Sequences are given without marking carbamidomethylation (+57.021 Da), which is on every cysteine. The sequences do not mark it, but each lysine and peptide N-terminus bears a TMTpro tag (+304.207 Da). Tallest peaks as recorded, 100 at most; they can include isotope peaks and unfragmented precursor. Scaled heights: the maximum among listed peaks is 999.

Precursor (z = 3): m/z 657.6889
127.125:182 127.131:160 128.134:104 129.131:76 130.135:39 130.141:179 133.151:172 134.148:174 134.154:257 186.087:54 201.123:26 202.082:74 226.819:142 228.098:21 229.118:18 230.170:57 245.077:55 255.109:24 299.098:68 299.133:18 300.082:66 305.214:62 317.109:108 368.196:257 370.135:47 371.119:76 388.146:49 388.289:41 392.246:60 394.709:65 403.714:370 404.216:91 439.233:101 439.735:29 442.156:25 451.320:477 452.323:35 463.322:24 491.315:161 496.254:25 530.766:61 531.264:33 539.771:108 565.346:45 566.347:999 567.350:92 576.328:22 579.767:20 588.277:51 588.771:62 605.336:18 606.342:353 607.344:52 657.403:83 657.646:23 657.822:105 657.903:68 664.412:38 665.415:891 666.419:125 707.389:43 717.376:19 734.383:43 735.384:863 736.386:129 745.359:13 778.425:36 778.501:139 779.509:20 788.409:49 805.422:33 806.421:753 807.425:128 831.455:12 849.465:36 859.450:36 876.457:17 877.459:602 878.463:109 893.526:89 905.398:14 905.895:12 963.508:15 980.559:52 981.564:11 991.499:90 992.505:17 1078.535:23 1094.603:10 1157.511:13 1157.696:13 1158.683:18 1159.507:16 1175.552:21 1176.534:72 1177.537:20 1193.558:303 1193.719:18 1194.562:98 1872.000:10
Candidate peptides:
  SVDEAANSDIVDK, secure
PTMs: only the fixed ones | Calculated mass: 1970.0453 Da | Error: -0.2 ppm | Share of listed intensity explained: 79% | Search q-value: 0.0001 | Observed mass: 1970.045 Da | Order not shown by the fragments: none
Marked peaks: 566.347: y2; 665.415: y3; 735.384: b4; 806.421: b5; 877.459: b6; 451.320: y1; 606.342: b3; 1193.558: b9; 134.154: reporter; 127.125: reporter; 130.141: reporter; 134.148: reporter; 133.151: reporter; 491.315: b2; 127.131: reporter; 778.501: y4; 736.386: b4 13C; 807.425: b5 13C; 666.419: y3 13C; 878.463: b6 13C; 317.109: int. NSD; 128.134: reporter; 1194.562: b9 13C; 567.350: y2 13C; 991.499: b7; 893.526: y5; 129.131: reporter; 202.082: int. NS; 1176.534: b9-NH3; 299.098: int. NSD-H2O; 305.214: cleaved tag; 392.246: b1; 245.077: int. DE; 186.087: int. AN; 980.559: y6; 607.344: b3 13C; 388.146: int. ANSD; 788.409: b5-H2O; 707.389: a4; 130.135: reporter; 778.425: a5; 859.450: b6-H2O; 849.465: a6; 452.323: y1 13C; 201.123: int. DI-CO; 463.322: a2; 1078.535: b8; 1175.552: b9-H2O; 779.509: y4 13C; 1177.537: b9-NH3 13C; 717.376: b4-H2O; 229.118: int. DI; 992.505: b7 13C; 963.508: a7; 981.564: y6 13C; 1094.603: y7

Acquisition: Protein cleavage by trypsin. MS used: Orbitrap Fusion Lumos.